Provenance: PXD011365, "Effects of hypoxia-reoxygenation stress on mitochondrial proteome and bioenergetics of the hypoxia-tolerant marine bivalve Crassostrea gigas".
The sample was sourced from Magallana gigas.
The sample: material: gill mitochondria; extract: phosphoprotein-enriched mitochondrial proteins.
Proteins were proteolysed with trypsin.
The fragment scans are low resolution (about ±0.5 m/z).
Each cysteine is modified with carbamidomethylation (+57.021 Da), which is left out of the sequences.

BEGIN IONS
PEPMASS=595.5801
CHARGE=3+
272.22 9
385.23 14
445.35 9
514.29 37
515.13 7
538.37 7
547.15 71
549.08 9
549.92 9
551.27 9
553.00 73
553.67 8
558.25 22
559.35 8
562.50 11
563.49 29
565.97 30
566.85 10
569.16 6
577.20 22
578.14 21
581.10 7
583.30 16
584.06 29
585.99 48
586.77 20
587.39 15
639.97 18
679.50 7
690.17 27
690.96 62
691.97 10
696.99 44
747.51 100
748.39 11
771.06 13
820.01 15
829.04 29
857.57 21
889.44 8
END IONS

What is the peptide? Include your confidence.
AGYTNYEHGCEDNVR
Match confidence: confident

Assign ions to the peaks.
y12^2 = 747.51 | y13^3 = 553.00 | y11^2 = 696.99 | y13^2 = 829.04 | b10^2 = 577.20 | y9^2 = 558.25 | y14^2 = 857.57 | y10^2 = 639.97 | y13-18^2 = 820.01

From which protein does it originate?
Deleted in malignant brain tumors 1 protein (A0A8W8NNA0), residues 1629 to 1643 (shared; other genes: 1).

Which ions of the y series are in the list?
y9, y10, y11, y12, y13 and y14.